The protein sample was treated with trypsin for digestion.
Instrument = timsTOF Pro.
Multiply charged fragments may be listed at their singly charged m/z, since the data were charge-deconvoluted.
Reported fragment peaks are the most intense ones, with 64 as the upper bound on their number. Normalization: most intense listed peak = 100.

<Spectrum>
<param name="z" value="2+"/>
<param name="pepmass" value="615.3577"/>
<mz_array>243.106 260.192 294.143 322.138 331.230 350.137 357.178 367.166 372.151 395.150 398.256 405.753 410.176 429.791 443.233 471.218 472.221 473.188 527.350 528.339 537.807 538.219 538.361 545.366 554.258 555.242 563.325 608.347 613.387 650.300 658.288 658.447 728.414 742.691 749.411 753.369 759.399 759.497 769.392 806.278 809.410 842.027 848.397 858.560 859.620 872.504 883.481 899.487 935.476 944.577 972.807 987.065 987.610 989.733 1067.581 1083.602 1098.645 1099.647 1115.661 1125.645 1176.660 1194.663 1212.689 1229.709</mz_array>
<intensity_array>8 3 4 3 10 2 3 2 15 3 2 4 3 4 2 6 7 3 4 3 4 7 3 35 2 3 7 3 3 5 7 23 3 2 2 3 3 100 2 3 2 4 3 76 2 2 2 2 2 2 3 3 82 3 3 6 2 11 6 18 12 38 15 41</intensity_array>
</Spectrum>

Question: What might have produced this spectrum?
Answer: NQEVTIK[hydroxyisobutyryl]ALK
Estimated confidence: 90%
Close rivals: none

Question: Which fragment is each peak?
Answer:
759.497: y6
987.610: y8
858.560: y7
1229.709: precursor
545.366: y4
658.447: y5
372.151: b3
331.230: y3
243.106: b2
471.218: b4
1083.602: b9
1115.661: y9
527.350: y4-H2O
429.791: y7++
357.178: internal-QEV
555.242: b5-NH3
260.192: y2
528.339: y4-NH3
554.258: b5-H2O
899.487: b7
1098.645: y9-NH3

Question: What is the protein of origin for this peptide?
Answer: Homeobox protein cut-like 1 (Cux1, P53564), residues 134 to 143.

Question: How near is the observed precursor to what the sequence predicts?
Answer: By calculation the m/z is 615.3586, which means an error of -1.5 ppm.

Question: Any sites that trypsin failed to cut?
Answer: There are none.

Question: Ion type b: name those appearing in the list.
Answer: b2, b3, b4, b7 and b9.